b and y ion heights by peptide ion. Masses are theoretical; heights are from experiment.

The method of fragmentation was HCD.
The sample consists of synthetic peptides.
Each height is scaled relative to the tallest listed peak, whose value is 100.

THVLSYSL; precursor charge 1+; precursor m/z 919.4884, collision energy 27
219.134 : 2.0 y2;
239.114 : 55.0 b2;
338.182 : 100.0 b3;
382.197 : 3.0 y3;
451.266 : 41.0 b4;
469.229 : 2.0 y4;
538.298 : 24.0 b5;
582.313 : 3.0 y5;
681.382 : 5.0 y6;
701.362 : 21.0 b6;
788.394 : 16.0 b7;
818.441 : 4.0 y7

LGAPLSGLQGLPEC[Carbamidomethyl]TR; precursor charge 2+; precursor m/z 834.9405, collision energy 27
171.113 : 5.0 b2;
175.119 : 3.0 y1;
242.150 : 5.0 b3;
276.167 : 2.0 y2;
339.203 : 6.0 b4;
436.197 : 5.0 y3;
452.287 : 7.0 b5;
539.319 : 6.0 b6;
565.240 : 1.0 y4;
596.340 : 12.0 b7;
609.301 : 1.0 y11++;
662.293 : 83.0 y5;
709.424 : 7.0 b8;
714.369 : 100.0 y13++;
749.888 : 13.0 y14++;
775.377 : 7.0 y6;
778.398 : 1.0 y15++;
832.398 : 37.0 y7;
837.483 : 8.0 b9;
894.504 : 4.0 b10;
960.457 : 26.0 y8;
1007.588 : 13.0 b11;
1073.541 : 8.0 y9;
1130.562 : 27.0 y10;
1217.594 : 26.0 y11;
1330.678 : 5.0 y12;
1427.731 : 5.0 y13

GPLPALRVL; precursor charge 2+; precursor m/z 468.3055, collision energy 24
155.081 : 33.0 b2;
268.166 : 23.0 b3;
334.726 : 41.0 y6++;
387.271 : 1.0 y3;
391.268 : 4.0 y7++;
402.758 : 1.0 b8++;
500.355 : 2.0 y4;
571.393 : 4.0 y5;
668.445 : 100.0 y6;
781.529 : 8.0 y7

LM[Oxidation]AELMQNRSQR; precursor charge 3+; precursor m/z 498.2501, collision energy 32
175.119 : 7.0 y1;
261.127 : 6.0 b2;
390.210 : 2.0 y3;
394.710 : 2.0 y6++;
460.230 : 5.0 y7++;
516.772 : 18.0 y8++;
581.293 : 16.0 y9++;
616.812 : 100.0 y10++;
690.330 : 21.0 y11++

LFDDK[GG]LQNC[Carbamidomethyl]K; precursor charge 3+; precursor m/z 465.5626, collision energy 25
147.113 : 11.0 y1;
261.160 : 26.0 b2;
307.143 : 13.0 y2;
331.668 : 5.0 y5++;
367.179 : 3.0 b5++;
376.187 : 4.0 b3;
421.186 : 39.0 y3;
423.721 : 3.0 b6++;
452.737 : 13.0 y6++;
491.214 : 4.0 b4;
510.251 : 14.0 y7++;
549.245 : 46.0 y4;
567.764 : 62.0 y8++;
641.298 : 100.0 y9++;
662.329 : 35.0 y5;
733.352 : 13.0 b5;
904.467 : 4.0 y6;
1019.494 : 3.0 y7

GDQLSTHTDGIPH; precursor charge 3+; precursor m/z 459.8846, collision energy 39
156.077 : 90.0 y1;
173.056 : 25.0 b2;
253.130 : 100.0 y2;
301.114 : 7.0 b3;
388.688 : 13.0 y7++;
423.235 : 3.0 y4;
439.212 : 4.0 y8++;
482.728 : 6.0 y9++;
538.262 : 3.0 y5;
539.270 : 1.0 y10++;
639.310 : 5.0 y6;
776.369 : 2.0 y7

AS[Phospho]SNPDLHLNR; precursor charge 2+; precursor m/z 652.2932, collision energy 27
175.119 : 7.0 y1;
289.162 : 13.0 y2;
326.698 : 1.0 y5++;
402.246 : 15.0 y3;
432.738 : 45.0 y7++;
440.118 : 1.0 b4;
489.759 : 17.0 y8++;
533.275 : 6.0 y9++;
539.305 : 30.0 y4;
652.389 : 47.0 y5;
767.416 : 11.0 y6;
864.469 : 100.0 y7;
978.512 : 9.0 y8

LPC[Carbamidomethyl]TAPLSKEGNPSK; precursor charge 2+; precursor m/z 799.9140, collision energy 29
147.113 : 3.0 y1;
211.144 : 9.0 b2;
234.145 : 2.0 y2;
331.198 : 22.0 y3;
371.175 : 13.0 b3;
445.241 : 2.0 y4;
472.222 : 9.0 b4;
502.262 : 9.0 y5;
528.788 : 7.0 y10++;
543.260 : 24.0 b5;
564.306 : 3.0 y11++;
614.830 : 2.0 y12++;
631.305 : 7.0 y6;
634.819 : 2.0 b12++;
640.312 : 2.0 b6;
683.345 : 1.0 b13++;
694.846 : 24.0 y13++;
726.861 : 3.0 b14++;
743.372 : 100.0 y14++;
753.396 : 2.0 b7;
759.400 : 6.0 y7;
840.428 : 2.0 b8;
846.432 : 11.0 y8;
959.516 : 3.0 y9;
968.523 : 2.0 b9;
1056.568 : 98.0 y10;
1097.566 : 2.0 b10;
1127.605 : 22.0 y11;
1154.587 : 1.0 b11;
1228.653 : 21.0 y12;
1268.630 : 12.0 b12;
1388.684 : 19.0 y13;
1485.737 : 2.0 y14

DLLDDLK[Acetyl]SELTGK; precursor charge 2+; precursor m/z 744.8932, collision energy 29
147.113 : 2.0 y1;
229.118 : 100.0 b2;
342.202 : 18.0 b3;
457.229 : 14.0 b4;
572.256 : 22.0 b5;
630.838 : 2.0 y11++;
685.340 : 18.0 b6;
804.446 : 32.0 y7;
917.530 : 21.0 y8;
1032.557 : 27.0 y9;
1147.584 : 65.0 y10;
1260.668 : 27.0 y11

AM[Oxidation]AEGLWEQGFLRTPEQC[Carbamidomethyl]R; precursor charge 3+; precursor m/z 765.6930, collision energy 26
175.119 : 2.0 y1;
219.080 : 21.0 b2;
290.117 : 12.0 b3;
419.159 : 6.0 b4;
473.730 : 1.0 y7++;
476.181 : 2.0 b5;
589.265 : 3.0 b6;
632.317 : 5.0 y10++;
689.304 : 2.0 y5;
696.346 : 8.0 y11++;
760.867 : 18.0 y12++;
775.344 : 2.0 b7;
853.907 : 49.0 y13++;
910.449 : 12.0 y14++;
938.960 : 57.0 y15++;
1003.481 : 34.0 y16++;
1039.000 : 100.0 y17++

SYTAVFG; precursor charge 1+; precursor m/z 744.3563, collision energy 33
223.108 : 100.0 y2;
251.103 : 65.1 b2;
352.150 : 95.4 b3;
423.187 : 74.4 b4;
494.261 : 18.6 y5;
522.256 : 20.9 b5

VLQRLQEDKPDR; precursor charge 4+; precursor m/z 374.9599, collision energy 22
175.119 : 3.0 y1;
194.103 : 2.0 y3++;
213.160 : 5.0 b2;
258.150 : 3.0 y4++;
315.664 : 5.0 y5++;
386.207 : 4.0 y9+++;
387.199 : 10.0 y3;
428.893 : 100.0 y10+++;
466.588 : 82.0 y11+++